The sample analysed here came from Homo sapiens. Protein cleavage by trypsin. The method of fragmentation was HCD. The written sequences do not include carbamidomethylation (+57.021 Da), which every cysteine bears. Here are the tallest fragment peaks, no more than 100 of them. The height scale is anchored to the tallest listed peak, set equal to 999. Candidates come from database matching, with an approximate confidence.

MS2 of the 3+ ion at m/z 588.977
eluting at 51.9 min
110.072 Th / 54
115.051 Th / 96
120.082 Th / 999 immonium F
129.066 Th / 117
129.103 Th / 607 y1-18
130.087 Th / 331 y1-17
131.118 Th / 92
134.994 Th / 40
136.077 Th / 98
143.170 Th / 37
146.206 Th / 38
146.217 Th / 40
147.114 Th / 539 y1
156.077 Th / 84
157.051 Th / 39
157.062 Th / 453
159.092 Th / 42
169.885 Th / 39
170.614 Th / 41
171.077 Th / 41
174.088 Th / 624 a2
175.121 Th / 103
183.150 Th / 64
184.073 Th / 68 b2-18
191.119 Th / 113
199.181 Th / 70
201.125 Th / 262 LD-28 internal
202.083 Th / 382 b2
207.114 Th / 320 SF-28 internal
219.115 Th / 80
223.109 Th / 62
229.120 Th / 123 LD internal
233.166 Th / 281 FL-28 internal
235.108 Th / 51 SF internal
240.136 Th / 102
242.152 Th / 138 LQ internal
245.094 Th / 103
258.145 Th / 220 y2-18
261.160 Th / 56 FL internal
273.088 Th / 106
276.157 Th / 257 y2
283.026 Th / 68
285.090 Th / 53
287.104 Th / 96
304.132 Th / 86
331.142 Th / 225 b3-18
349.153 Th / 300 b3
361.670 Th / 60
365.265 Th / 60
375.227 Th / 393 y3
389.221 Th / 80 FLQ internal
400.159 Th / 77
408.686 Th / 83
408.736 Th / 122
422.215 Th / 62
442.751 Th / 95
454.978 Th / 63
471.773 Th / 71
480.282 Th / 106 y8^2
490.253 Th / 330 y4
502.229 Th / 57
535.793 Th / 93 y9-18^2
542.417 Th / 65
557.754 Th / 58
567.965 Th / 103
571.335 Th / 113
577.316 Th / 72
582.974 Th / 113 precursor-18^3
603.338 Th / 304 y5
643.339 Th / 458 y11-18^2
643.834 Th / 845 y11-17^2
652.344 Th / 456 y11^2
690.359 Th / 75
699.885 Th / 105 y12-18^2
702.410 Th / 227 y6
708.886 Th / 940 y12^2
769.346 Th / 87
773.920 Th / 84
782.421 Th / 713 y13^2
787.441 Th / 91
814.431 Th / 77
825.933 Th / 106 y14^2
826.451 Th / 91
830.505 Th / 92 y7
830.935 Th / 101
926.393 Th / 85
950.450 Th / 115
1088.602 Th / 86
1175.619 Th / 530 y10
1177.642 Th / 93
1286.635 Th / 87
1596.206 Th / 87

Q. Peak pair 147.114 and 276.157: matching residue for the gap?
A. The gap is 129.043, which matches glutamate (E), residue mass 129.043.

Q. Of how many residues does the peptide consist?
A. Residues: 15.

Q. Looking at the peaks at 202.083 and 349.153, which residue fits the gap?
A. Observed 147.070, residue mass 147.068, matched to phenylalanine (F).

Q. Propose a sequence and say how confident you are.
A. NSFLQSEEKVLDVEK 0.99

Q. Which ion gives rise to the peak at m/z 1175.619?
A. You are looking at y10 at m/z 1175.619, which corresponds to the last 10 residues (SEEKVLDVEK), charge 1+.

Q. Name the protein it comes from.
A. Uncharacterized protein C16orf46 (C16orf46, Q6P387), residues 231 to 245.

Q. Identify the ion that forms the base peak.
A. Ion immonium F is the peak at m/z 120.082: the immonium ion of phenylalanine.